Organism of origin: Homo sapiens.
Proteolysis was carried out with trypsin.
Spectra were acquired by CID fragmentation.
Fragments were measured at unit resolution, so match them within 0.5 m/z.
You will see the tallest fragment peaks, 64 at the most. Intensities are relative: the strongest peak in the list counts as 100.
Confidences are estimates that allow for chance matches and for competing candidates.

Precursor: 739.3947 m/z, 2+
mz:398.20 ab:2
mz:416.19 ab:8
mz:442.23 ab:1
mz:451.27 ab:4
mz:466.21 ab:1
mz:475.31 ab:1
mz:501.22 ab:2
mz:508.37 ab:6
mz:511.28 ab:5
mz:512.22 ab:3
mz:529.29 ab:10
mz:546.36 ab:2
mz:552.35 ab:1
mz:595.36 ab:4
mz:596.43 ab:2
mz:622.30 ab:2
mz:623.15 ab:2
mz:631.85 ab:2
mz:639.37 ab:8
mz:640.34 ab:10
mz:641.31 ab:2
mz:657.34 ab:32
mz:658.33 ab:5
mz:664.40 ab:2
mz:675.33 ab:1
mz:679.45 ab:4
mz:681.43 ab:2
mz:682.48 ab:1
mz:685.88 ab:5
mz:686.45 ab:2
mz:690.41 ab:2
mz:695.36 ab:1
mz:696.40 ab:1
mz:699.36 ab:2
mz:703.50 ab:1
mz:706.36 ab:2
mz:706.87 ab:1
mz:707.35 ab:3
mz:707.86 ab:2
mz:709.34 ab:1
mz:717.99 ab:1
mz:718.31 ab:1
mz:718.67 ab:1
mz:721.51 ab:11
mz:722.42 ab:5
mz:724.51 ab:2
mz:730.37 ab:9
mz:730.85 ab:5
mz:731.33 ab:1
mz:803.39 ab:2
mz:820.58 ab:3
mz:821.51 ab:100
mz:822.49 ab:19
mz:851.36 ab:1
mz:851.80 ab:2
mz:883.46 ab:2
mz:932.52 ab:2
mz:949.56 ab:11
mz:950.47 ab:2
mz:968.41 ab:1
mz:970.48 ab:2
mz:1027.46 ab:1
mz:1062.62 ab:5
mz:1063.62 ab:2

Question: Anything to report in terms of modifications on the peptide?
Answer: Yes, the following: a TMTpro tag on K11.

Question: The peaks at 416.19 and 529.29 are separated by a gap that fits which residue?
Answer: The two peaks differ by 113.10; this matches leucine or isoleucine (L/I), residue mass 113.08.

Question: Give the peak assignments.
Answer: 451.27 y1 +K(tmtpro), 508.37 y2 +G, 595.36 y3 +S, 821.51 y5 +PE, 949.56 y6 +Q, 1062.62 y7 +L, 631.85 y9++ +AE, 416.19 b4, 529.29 b5 +L, 657.34 b6 +Q, 707.35 y4-NH3, 932.52 y6-NH3, 511.28 b5-H2O, 639.37 b6-H2O, 640.34 b6-NH3, 730.37 precursor-H2O++, 641.31 b6-NH3 isotope, 658.33 b6 isotope, 822.49 y5 isotope, 950.47 y6 isotope, 1063.62 y7 isotope

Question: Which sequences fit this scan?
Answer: {"NTAELQPESGK(tmtpro)": "secure"}

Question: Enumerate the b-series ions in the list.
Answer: b4, b5 and b6.

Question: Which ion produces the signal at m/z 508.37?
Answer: At m/z 508.37 the ion is y2, which denotes the last 2 residues (GK), charge 1+.

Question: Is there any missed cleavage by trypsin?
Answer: Zero.

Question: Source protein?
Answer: Protein phosphatase 1G (PPM1G, O15355), residues 509 to 519.